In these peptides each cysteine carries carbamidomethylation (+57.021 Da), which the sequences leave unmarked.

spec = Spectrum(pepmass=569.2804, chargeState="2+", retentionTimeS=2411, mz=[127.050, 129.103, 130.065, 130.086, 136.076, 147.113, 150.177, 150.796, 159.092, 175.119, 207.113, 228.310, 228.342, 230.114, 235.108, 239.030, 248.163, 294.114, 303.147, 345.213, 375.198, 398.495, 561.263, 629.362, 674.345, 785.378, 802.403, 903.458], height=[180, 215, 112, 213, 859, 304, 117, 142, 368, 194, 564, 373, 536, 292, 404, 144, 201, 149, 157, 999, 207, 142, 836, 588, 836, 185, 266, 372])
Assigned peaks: 175.119 (y_1 +R) | 375.198 (y_3 +AE) | 561.263 (y_5 +AD) | 674.345 (y_6 +L) | 802.403 (y_7 +Q) | 903.458 (y_8 +T) | 235.108 (b_2 +YA) | 785.378 (y_7-NH3) | 207.113 (a_2) | 230.114 (int TQ) | 136.076 (immonium Y)
Sequence: YATQLADAER
Match probability: 99%
Modifications: none; Mass error: +0.0 ppm; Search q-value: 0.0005; Organism: Kingella kingae; Observed mass: 1136.546 Da; Order taken from the database: Y1-A2, A6-D7, A8-E9

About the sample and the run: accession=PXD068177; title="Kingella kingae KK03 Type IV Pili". Taxon: Kingella kingae PYKK081. Sample conditions: strain: KK03; genotype: wild type; material: purified type IV pili; medium: chocolate agar. Digestion was done with trypsin. Recorded on Orbitrap Exploris 480.